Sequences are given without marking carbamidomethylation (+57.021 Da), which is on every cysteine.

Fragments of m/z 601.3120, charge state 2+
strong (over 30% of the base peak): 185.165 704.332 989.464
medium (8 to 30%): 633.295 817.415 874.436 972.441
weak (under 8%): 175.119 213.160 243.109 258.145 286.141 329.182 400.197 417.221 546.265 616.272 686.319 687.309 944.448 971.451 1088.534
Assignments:
y1: 175.119
a2: 185.165
b2: 213.160
int(NQ): 243.109
int(N[+0.9840]GL): 286.141
int(GLAS): 329.182
y3-NH3: 400.197
y3: 417.221
y4: 546.265
y5-NH3: 616.272
y5: 633.295
y6-H2O: 686.319
y6-NH3: 687.309
y6: 704.332
y7: 817.415
y8: 874.436
y9-H2O: 971.451
y9-NH3: 972.441
y9: 989.464
y10: 1088.534
Shortlist:
1. LVN[+0.9840]GLASENQR 99%
PTMs: deamidation on N3 | Formula: C49H84N16O19 | Explained intensity: 99% | Bonds covered: 9 of 10 | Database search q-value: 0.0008 | Protein: Dynein heavy chain coiled coil stalk domain-containing protein (g.22161, A0A1B6F861)

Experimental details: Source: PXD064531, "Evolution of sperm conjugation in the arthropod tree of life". Conditions of this sample: organism: Lepyronia quadrangularis; material: spermatostyles (pooled from several males); extract: SDS-PAGE gel slice, in-gel tryptic digest; fraction: gel slice 1. The proteins were cleaved with trypsin. Tandem mass spectra were obtained on Orbitrap Fusion Lumos.